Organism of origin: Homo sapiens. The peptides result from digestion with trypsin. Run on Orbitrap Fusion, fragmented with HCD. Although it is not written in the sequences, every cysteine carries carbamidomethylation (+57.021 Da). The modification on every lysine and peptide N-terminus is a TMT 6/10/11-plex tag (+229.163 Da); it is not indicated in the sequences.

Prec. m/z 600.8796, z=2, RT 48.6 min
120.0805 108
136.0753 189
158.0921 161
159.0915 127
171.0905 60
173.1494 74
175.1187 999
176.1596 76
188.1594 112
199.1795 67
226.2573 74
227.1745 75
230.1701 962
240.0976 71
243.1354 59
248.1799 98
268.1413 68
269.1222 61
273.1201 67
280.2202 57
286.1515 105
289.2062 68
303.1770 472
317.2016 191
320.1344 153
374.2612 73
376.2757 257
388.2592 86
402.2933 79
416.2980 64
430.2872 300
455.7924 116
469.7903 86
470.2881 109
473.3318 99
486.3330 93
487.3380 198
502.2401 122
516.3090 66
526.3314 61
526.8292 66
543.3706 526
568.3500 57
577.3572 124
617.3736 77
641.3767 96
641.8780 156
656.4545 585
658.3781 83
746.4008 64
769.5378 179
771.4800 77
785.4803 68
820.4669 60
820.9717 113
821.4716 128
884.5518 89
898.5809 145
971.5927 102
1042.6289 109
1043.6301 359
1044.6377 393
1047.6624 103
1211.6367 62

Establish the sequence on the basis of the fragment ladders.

With m/z 600.8796 and charge 2+, the precursor has a neutral mass of 1199.745 Da.

The y series is read from the C-terminus and starts from water plus a proton (19.018):
y1 175.1187: +156.1009 = R
y2 303.1770: +128.0583 = Q
y(n) 884.5518: +581.3748 = an unassigned stretch
From: last y ion; to: whole peptide (MH+); difference: 316.20 = S with the terminal +229.16

b series from the N-terminal end, starting value H+ (1.007):
b1 317.2016: +316.1943 = S with the terminal +229.16
b2 430.2872: +113.0856 = L/I
b3 543.3706: +113.0834 = L/I
b4 656.4545: +113.0839 = L/I
b5 769.5378: +113.0833 = L/I
b6 898.5809: +129.0431 = E
The whole peptide (MH+ - H2O) lies 284.16 above the last b ion, matching a gap that fits Q + R (order open)

SLLLLEQR, calculated mass 1199.744 Da, is the peptide that was matched. Telling L from I takes more than these masses.

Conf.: 0.99
Marked peaks: 158.0921 (y1-NH3); 175.1187 (y1); 230.1701 (cleaved tag); 286.1515 (y2-NH3); 289.2062 (a1); 303.1770 (y2); 317.2016 (b1); 402.2933 (a2); 430.2872 (b2); 543.3706 (b3); 656.4545 (b4); 769.5378 (b5); 884.5518 (y7); 898.5809 (b6)